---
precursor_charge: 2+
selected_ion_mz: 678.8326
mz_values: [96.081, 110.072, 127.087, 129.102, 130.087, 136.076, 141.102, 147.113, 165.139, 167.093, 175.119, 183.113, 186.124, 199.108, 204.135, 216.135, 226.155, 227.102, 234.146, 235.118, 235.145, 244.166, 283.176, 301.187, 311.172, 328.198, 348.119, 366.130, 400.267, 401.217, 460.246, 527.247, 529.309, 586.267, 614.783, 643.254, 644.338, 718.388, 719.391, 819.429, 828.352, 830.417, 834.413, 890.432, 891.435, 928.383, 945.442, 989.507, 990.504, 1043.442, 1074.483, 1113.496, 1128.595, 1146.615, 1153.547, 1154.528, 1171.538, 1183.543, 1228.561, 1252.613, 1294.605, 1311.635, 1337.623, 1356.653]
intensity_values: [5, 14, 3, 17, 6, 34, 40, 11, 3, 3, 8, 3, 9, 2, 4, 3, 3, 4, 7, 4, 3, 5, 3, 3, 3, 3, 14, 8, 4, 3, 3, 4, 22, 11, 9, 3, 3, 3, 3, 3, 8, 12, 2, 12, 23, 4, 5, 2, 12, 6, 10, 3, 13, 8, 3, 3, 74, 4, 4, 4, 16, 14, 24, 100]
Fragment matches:
- 129.10: y1-H2O
- 130.09: y1-NH3
- 147.11: y1
- 186.12: b1
- 226.16: y2-H2O
- 244.17: y2
- 283.18: b2
- 400.27: y3
- 527.25: b4
- 529.31: y4
- 586.27: y9^2+
- 644.34: y5
- 828.35: b6
- 830.42: y6
- 945.44: y7
- 1074.48: y8
- 1113.50: b8
- 1171.54: y9
- 1356.65: precursor
Assignment: (cam)-KPEDWDERPK
Certainty: 0.50
Alternative assignments: K(cam)PEDWDERPK (0.40)
Positional isomers that this scan does not fully resolve.
Source protein: Calnexin (Canx, P35564)
Protein's organism: Mus musculus
Neutral mass: 1355.651 Da

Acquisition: The material is from Mus musculus. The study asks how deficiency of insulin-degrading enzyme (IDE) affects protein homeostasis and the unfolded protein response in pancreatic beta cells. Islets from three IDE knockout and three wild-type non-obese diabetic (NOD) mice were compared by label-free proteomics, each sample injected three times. Sample conditions: strain: NOD; material: pancreatic islets. Peptides were produced with trypsin as the protease. Instrument used: timsTOF. The peak lists were processed by MaxQuant, which moves fragments of known charge to their 1+ m/z.